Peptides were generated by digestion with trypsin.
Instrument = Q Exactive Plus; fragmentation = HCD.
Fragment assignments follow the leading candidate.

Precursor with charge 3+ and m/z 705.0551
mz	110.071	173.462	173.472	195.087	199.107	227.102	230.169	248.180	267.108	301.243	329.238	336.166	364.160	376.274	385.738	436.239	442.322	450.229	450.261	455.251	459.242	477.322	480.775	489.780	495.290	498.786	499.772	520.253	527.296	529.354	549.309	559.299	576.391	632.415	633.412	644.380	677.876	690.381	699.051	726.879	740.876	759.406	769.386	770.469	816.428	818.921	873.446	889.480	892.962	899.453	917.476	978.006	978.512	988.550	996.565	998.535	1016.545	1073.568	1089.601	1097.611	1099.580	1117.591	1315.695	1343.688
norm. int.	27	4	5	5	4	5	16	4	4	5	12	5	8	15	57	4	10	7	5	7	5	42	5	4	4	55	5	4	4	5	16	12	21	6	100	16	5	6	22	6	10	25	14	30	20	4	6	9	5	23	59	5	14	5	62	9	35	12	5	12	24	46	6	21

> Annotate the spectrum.
  376.274 y1 +K[TMT6plex]
  477.322 y2 +T
  576.391 y3 +V
  633.412 y4 +G
  770.469 y5 +H
  385.738 y5(2+)
  450.261 y6(2+) +E
  996.565 y7 +P
  498.786 y7(2+)
  1097.611 y8 +T
  549.309 y8(2+)
  677.876 y11(2+) +GTV
  892.962 y15(2+)
  329.238 b1 +[TMT6plex]-V
  442.322 b2 +L
  529.354 b3 +S
  644.380 b4 +D
  759.406 b5 +D
  816.428 b6 +G
  917.476 b7 +T
  1016.545 b8 +V
  1117.591 b9 +T
  1343.688 b11 +PE
  740.876 b12(2+) +H
  769.386 b13(2+) +G
  818.921 b14(2+) +V
  489.780 y7-H2O(2+)
  726.879 y12-NH3(2+)
  998.535 b8-H2O
  1099.580 b9-H2O
  301.243 a1
  889.480 a7
  988.550 a8
  1089.601 a9
  1315.695 a11
  699.051 precursor-H2O(3+)
  195.087 internal HG
  199.107 internal TP
  227.102 internal PE
  267.108 internal EH
  364.160 internal PEH
  520.253 internal PEHGV
  110.071 imm. H
  230.169 intact tag

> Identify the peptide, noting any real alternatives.
[TMT6plex]-VLSDDGTVTPEHGVTK[TMT6plex], 99%

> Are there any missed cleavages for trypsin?
There are none.

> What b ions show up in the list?
b1, b2, b3, b4, b5, b6, b7, b8, b9, b11, b12, b13 and b14.

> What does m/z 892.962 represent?
m/z 892.962 is labelled y15(2+), which refers to the last 15 residues (LSDDGTVTPEHGVTK), charge 2+.

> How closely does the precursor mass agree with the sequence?
Error -1.6 ppm vs. calculated m/z 705.0562.